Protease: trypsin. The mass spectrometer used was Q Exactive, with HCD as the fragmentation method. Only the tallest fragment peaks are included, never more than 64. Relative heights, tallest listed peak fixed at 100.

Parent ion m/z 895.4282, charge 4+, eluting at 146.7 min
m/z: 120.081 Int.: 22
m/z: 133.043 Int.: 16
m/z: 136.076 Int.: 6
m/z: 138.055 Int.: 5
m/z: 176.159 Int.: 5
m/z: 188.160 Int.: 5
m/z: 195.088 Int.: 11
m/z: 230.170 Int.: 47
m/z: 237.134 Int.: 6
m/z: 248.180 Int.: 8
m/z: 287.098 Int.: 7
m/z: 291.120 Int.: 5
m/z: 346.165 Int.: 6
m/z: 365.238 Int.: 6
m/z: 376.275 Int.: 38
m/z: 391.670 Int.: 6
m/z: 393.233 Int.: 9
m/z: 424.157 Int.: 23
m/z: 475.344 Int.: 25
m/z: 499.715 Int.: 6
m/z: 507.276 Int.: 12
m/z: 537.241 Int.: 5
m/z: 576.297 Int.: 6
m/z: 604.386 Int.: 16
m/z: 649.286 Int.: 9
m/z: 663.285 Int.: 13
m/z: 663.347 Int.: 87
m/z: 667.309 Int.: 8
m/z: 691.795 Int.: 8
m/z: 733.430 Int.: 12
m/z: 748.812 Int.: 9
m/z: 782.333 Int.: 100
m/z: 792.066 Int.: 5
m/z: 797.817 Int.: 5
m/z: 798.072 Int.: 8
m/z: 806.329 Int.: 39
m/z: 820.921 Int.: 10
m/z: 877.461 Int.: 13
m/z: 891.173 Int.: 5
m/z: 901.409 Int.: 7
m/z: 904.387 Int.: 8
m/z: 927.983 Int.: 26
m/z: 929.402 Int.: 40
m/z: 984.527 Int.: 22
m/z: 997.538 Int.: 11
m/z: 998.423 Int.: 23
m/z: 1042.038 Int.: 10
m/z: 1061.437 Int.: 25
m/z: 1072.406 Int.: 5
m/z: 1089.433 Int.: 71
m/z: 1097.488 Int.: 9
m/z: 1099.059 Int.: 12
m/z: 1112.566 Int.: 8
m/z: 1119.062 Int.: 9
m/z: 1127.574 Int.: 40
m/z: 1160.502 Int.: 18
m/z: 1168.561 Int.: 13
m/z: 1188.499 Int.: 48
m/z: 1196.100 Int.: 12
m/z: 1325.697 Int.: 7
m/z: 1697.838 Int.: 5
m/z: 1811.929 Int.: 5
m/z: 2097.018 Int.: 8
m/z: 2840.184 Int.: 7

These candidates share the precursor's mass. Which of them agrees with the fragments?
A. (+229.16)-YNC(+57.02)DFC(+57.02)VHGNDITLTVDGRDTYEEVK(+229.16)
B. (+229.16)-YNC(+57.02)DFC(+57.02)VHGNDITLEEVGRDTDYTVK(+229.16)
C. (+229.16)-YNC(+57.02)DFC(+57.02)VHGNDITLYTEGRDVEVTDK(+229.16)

Result: A, (+229.16)-YNC(+57.02)DFC(+57.02)VHGNDITLTVDGRDTYEEVK(+229.16). b and y ions matched to peaks: 27 for A, 21 for B and 20 for C.

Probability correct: 99%
Peak identities: 120.081 is F immonium | 133.043 is C(cam) immonium | 136.076 is Y immonium | 195.088 is HG internal | 230.170 is cleaved tag | 237.134 is VH internal | 287.098 is GND internal | 365.238 is a1 | 376.275 is y1 | 393.233 is b1 | 424.157 is HGND internal | 475.344 is y2 | 507.276 is b2 | 604.386 is y3 | 663.285 is b8++ | 663.347 is y9++ | 667.309 is b3 | 691.795 is b9++ | 733.430 is y4 | 748.812 is b10++ | 782.333 is b4 | 797.817 is b11-NH3++ | 806.329 is b11++ | 820.921 is y12++ | 877.461 is y13++ | 891.173 is precursor-NH3++++ | 901.409 is a5 | 904.387 is b13-H2O++ | 927.983 is y14++ | 929.402 is b5 | 984.527 is y15++ | 997.538 is y6 | 1042.038 is y16++ | 1061.437 is a6 | 1072.406 is b6-NH3 | 1089.433 is b6 | 1099.059 is y17++ | 1112.566 is y7 | 1119.062 is y18-NH3++ | 1127.574 is y18++ | 1160.502 is a7 | 1188.499 is b7 | 1196.100 is y19++ | 1325.697 is y9